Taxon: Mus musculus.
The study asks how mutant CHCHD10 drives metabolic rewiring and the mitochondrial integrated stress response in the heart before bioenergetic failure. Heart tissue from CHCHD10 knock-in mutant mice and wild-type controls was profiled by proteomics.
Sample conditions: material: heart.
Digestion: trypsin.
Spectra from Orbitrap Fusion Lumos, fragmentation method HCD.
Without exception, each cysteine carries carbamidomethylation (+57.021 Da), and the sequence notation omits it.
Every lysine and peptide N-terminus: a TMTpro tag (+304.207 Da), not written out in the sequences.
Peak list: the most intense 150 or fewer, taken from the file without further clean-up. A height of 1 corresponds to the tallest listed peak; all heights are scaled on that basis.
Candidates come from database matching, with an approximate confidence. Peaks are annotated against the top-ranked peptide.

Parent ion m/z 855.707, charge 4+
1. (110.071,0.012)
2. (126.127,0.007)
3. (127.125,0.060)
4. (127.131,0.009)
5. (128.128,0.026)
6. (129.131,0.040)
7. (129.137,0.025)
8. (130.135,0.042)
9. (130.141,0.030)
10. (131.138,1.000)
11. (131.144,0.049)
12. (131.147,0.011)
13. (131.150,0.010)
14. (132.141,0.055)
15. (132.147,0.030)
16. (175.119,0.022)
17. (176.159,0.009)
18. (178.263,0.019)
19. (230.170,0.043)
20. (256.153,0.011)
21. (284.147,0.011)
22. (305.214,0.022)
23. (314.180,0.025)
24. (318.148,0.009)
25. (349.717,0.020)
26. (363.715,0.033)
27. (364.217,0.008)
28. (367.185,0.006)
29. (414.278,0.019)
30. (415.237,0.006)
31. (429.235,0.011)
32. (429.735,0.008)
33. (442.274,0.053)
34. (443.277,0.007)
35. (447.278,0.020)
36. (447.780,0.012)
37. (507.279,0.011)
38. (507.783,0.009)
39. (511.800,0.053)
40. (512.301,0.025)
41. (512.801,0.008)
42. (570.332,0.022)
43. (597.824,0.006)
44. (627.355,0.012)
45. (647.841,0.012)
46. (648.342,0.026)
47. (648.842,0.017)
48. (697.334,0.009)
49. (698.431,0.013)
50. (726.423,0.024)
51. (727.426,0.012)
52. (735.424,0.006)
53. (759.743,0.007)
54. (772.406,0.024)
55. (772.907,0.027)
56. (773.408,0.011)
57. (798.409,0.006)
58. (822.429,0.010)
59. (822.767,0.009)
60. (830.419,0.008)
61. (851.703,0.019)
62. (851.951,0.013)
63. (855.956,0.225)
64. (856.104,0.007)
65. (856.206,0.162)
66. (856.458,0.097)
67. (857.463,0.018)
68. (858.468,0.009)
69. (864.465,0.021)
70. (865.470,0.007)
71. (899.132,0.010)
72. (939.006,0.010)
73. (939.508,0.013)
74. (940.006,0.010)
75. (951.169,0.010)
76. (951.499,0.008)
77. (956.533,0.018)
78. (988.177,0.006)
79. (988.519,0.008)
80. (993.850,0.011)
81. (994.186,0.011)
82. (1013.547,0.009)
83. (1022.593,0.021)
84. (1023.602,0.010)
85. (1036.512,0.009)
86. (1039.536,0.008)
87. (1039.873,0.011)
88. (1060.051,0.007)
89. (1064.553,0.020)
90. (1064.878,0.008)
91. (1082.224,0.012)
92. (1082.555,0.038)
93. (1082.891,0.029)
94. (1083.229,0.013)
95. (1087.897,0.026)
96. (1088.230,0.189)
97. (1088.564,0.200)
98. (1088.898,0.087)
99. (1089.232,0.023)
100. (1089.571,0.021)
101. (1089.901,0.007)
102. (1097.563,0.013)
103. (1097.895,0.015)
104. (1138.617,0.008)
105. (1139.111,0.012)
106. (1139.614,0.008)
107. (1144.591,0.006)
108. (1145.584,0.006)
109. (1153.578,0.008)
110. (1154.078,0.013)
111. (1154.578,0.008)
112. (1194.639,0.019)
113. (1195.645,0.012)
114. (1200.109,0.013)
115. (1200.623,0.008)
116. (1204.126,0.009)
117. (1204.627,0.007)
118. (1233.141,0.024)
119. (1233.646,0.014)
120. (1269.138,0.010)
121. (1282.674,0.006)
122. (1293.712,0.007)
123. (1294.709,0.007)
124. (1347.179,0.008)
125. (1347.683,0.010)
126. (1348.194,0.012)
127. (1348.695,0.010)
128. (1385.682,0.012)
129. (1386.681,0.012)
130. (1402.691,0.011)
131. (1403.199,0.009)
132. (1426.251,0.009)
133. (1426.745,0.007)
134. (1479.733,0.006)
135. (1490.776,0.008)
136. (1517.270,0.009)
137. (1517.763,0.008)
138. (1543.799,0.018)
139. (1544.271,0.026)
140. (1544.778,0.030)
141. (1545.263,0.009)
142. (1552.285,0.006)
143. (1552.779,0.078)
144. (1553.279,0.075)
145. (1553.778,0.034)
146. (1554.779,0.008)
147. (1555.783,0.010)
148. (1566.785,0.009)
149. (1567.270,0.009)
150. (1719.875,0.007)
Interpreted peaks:
175.119 y1
447.278 y5^2+
1022.593 y6
511.800 y6^2+
1194.639 y8
597.824 y8^2+
1293.712 y9
1543.799 y11
772.406 y11^2+
1138.617 y15^2+
1204.126 y16^2+
442.274 b1
570.332 b2
627.355 b3
314.180 b3^2+
726.423 b4
363.715 b4^2+
429.235 b5^2+
956.533 b6
1013.547 b7
507.279 b7^2+
1144.591 b8
939.006 b12^2+
939.508 b6-NH3
414.278 a1
698.431 a4
110.071 immonium H
305.214 cleaved tag
126.127 reporter ion
127.125 reporter ion
127.131 reporter ion
128.128 reporter ion
129.131 reporter ion
129.137 reporter ion
130.135 reporter ion
130.141 reporter ion
131.138 reporter ion
131.144 reporter ion
131.147 reporter ion
131.150 reporter ion
132.141 reporter ion
132.147 reporter ion
364.217 b4^2+ iso1
429.735 b5^2+ iso1
443.277 b1 iso1
447.780 y5^2+ iso1
507.783 b7^2+ iso1
512.301 y6^2+ iso1
512.801 y6^2+ iso2
727.426 b4 iso1
772.907 y11^2+ iso1
773.408 y11^2+ iso2
1023.602 y6 iso1
1139.111 y15^2+ iso1
1139.614 y15^2+ iso2
1195.645 y8 iso1
1204.627 y16^2+ iso1
1294.709 y9 iso1
ID: HQGVMVGMGQKDSYVGDEAQSKR
How sure: secure
Modified residues: only the fixed ones
Elemental formula: C127[13C]21H242N36[15N]6O45S2
Neutral mass: 3418.799 Da